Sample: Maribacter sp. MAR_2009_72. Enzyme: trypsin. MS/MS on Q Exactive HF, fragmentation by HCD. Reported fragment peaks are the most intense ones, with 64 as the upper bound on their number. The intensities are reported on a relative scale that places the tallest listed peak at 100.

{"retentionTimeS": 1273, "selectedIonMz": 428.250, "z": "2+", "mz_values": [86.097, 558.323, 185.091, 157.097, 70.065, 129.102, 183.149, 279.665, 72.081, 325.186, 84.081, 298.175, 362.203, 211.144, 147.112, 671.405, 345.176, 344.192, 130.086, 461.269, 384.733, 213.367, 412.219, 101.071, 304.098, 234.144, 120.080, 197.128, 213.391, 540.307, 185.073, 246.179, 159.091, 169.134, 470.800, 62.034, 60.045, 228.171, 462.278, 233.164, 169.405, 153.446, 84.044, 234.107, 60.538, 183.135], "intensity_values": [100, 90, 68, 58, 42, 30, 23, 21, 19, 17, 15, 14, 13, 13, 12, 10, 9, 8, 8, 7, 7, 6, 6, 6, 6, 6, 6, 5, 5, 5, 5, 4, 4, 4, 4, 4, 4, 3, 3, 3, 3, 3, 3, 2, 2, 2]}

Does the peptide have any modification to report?
No, nothing to report.

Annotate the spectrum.
ion	m/z
y1 +K	147.112
y2 +S	234.144
y3 +Q	362.203
y4 +V	461.269
y5 +P	558.323
y5(2+)	279.665
y6 +L	671.405
y7(2+) +P	384.733
b2 +SP	185.091
b3 +L	298.175
y1-H2O	129.102
y1-NH3	130.086
y3-H2O	344.192
y3-NH3	345.176
y5-H2O	540.307
a1	60.045
a2	157.097
internal PV-CO	169.134
internal PL-CO	183.149
internal PV	197.128
internal PL	211.144
internal PVQ	325.186
internal PVQS	412.219
imm P	70.065
imm V	72.081
imm Q-NH3	84.044
imm K-NH3	84.081
imm L/I	86.097
imm Q	101.071

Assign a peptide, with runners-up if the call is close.
SPLPVQSK
Estimated confidence: 0.99

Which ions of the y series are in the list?
y1, y2, y3, y4, y5, y6 and y7.

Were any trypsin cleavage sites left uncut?
None present.